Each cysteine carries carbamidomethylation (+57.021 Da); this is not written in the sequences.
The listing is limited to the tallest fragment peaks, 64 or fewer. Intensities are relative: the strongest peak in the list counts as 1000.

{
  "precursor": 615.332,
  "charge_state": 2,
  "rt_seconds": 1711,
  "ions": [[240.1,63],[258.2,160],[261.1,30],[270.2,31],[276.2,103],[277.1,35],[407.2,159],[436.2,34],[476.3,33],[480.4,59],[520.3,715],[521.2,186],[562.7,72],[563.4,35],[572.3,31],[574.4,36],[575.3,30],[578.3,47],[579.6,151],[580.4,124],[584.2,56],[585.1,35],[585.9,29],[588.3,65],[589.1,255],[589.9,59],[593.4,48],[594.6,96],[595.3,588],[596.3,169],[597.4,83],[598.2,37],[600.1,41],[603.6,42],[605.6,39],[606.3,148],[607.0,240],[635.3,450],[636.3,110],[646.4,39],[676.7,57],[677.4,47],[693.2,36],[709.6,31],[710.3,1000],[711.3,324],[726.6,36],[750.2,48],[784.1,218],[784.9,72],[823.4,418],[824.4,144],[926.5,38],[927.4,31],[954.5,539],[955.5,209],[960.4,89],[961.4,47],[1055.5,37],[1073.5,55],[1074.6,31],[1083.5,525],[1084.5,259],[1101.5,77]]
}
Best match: RLPIDDIMEK (99%)
Formula: C53H92N14O17S; Calculated monoisotopic mass: 1228.6486 Da
Peaks accounted for: y2-H2O = 258.2 | b2 = 270.2 | y2 = 276.2 | y3 = 407.2 | b4 = 480.4 | y4 = 520.3 | y4 M+1 = 521.2 | b5-NH3 = 578.3 | b5 = 595.3 | b5 M+1 = 596.3 | prec-H2O^2 = 606.3 | y5 = 635.3 | y5 M+1 = 636.3 | b6 = 710.3 | b6 M+1 = 711.3 | y6 = 750.2 | b7 = 823.4 | b7 M+1 = 824.4 | a8 = 926.5 | b8 = 954.5 | b8 M+1 = 955.5 | y8 = 960.4 | y8 M+1 = 961.4 | y9 = 1073.5 | y9 M+1 = 1074.6 | b9 = 1083.5 | b9 M+1 = 1084.5

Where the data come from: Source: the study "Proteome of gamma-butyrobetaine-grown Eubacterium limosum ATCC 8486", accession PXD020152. Species of origin: Eubacterium limosum. Conditions of this sample: strain: ATCC 8486; genome: CP019962.1; material: cells; treatment: gamma-butyrobetaine as growth substrate; dose: 50 mM; medium: defined anaerobic low salt medium. Protease: trypsin. Recorded on Orbitrap Fusion. Fragment tolerance: 0.5 m/z.